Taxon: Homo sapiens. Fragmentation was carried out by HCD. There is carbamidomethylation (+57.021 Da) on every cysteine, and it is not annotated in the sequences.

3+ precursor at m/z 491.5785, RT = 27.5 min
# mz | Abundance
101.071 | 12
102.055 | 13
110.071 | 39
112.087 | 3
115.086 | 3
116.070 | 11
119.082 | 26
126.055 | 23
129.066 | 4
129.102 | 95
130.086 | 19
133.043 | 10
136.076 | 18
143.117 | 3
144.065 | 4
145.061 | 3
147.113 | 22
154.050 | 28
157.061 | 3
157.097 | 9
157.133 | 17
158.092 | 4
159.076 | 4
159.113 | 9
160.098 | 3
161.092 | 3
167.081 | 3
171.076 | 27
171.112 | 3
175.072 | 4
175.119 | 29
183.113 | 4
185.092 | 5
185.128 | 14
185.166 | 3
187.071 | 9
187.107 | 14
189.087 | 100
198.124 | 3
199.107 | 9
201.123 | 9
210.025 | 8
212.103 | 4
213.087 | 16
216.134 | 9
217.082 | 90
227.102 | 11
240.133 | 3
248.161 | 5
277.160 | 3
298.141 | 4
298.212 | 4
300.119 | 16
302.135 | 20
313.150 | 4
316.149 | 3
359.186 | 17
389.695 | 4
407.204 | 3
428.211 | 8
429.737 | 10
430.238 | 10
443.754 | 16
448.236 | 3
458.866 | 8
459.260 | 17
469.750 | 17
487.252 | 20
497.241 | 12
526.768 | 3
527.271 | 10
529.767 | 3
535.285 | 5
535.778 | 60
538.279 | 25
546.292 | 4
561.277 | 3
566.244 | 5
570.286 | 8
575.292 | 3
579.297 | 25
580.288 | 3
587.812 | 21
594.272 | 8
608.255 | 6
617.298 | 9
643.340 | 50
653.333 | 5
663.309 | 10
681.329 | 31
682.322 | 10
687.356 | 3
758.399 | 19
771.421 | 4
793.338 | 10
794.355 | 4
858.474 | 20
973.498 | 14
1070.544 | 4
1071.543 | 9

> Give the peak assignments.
{"102.055": "imm E", "116.070": "y2-NH3++", "129.102": "y1-H2O+", "130.086": "y1-NH3+", "147.113": "y1+", "189.087": "a2+", "217.082": "b2+", "248.161": "y2+", "298.141": "b3-H2O+", "300.119": "internal SPN[+0.9840]", "313.150": "internal PNT", "316.149": "b3+", "428.211": "internal PN[+0.9840]SK", "429.737": "y8++", "430.238": "y8++ isotope", "459.260": "y4+", "487.252": "y9++", "526.768": "y10-H2O++", "527.271": "y10-NH3++", "535.778": "y10++", "546.292": "y5+", "570.286": "y11-H2O++", "579.297": "y11++", "643.340": "y6+", "858.474": "y8+", "973.498": "y9+", "1070.544": "y10+"}

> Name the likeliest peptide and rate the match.
SEVSPN[+0.9840]SKPSPNTK (0.99)

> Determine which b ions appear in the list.
b2 and b3.

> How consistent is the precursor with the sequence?
Calculation gives m/z 491.5791, hence an error of -1.2 ppm.

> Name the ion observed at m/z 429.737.
The ion observed at m/z 429.737 is y8++. It represents the last 8 residues (SKPSPNTK), charge 2+.